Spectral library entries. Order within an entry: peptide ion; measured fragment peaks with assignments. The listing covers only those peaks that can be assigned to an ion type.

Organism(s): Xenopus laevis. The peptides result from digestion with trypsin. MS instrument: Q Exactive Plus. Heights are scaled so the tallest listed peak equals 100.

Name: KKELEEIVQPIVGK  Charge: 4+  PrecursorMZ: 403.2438
129.102 Th, 42 = b2++
130.086 Th, 14 = y1-NH3
147.112 Th, 32 = y1
186.123 Th, 14 = y2-H2O
204.134 Th, 95 = y2
257.173 Th, 9 = y5++
303.202 Th, 100 = y3
416.283 Th, 8 = y4
435.750 Th, 13 = b7++
436.250 Th, 15 = b7++ M+1
476.279 Th, 9 = b8-H2O++
513.337 Th, 41 = y5
610.350 Th, 10 = b5-H2O
757.406 Th, 36 = b6
870.493 Th, 37 = b7
Conf.: 0.99

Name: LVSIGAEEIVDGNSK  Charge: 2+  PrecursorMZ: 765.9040
129.065 Th, 4 = int GA
129.102 Th, 4 = y1-H2O
147.112 Th, 4 = y1
171.112 Th, 3 = int IG
173.128 Th, 55 = int SI-CO
185.164 Th, 100 = a2
187.107 Th, 6 = int VS
201.086 Th, 3 = int AE
201.122 Th, 15 = int SI
213.159 Th, 63 = b2
234.144 Th, 8 = y2
242.149 Th, 4 = int IGA
258.108 Th, 4 = int GAE
258.144 Th, 12 = int SIG
259.090 Th, 5 = int EE
282.180 Th, 58 = b3-H2O
300.190 Th, 43 = b3
329.180 Th, 4 = int SIGA
330.127 Th, 3 = int AEE
348.186 Th, 6 = y3
357.211 Th, 3 = int VSIG
371.188 Th, 3 = int IGAE
372.176 Th, 3 = int EEI
387.149 Th, 8 = int GAEE
388.182 Th, 3 = y4-NH3
395.264 Th, 5 = b4-H2O
405.208 Th, 44 = y4
502.224 Th, 2 = y5-H2O
503.207 Th, 3 = y5-NH3
520.234 Th, 39 = y5
601.286 Th, 2 = y6-H2O
602.274 Th, 3 = y6-NH3
619.302 Th, 39 = y6
700.347 Th, 3 = y14-H2O++
732.386 Th, 22 = y7
781.403 Th, 4 = b8-H2O
843.421 Th, 5 = y8-H2O
861.427 Th, 23 = y8
972.459 Th, 6 = y9-H2O
990.470 Th, 27 = y9
1061.508 Th, 19 = y10
1100.521 Th, 6 = y11-H2O
1101.501 Th, 6 = y11-NH3
1118.529 Th, 96 = y11
1231.614 Th, 12 = y12
1301.620 Th, 4 = y13-NH3
1318.644 Th, 44 = y13
Conf.: 0.99

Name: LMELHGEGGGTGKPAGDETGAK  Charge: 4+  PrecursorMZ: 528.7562
147.113 Th, 9 = y1
169.097 Th, 8 = int PA
186.123 Th, 32 = int GK
195.087 Th, 4 = int HG
217.136 Th, 40 = a2
233.095 Th, 5 = int ME-CO
245.131 Th, 6 = b2
251.150 Th, 5 = int LH
261.090 Th, 12 = int ME
275.170 Th, 6 = y3
324.129 Th, 4 = int HGE
341.146 Th, 9 = int PAGD
362.180 Th, 6 = int ELH-H2O
374.174 Th, 3 = b3
376.218 Th, 15 = y4
380.191 Th, 8 = int ELH
423.202 Th, 38 = y9++
437.213 Th, 3 = int ELHG
470.187 Th, 3 = int PAGDE
505.260 Th, 11 = y5
511.232 Th, 6 = int MELH
542.588 Th, 14 = y18+++
580.280 Th, 4 = y19+++
623.293 Th, 6 = y20+++
651.816 Th, 7 = y15++
666.978 Th, 9 = y21+++
677.308 Th, 20 = y7
744.849 Th, 23 = y17++
748.344 Th, 23 = y8
813.376 Th, 10 = y18++
827.385 Th, 5 = y9-H2O
845.397 Th, 100 = y9
Conf.: 0.99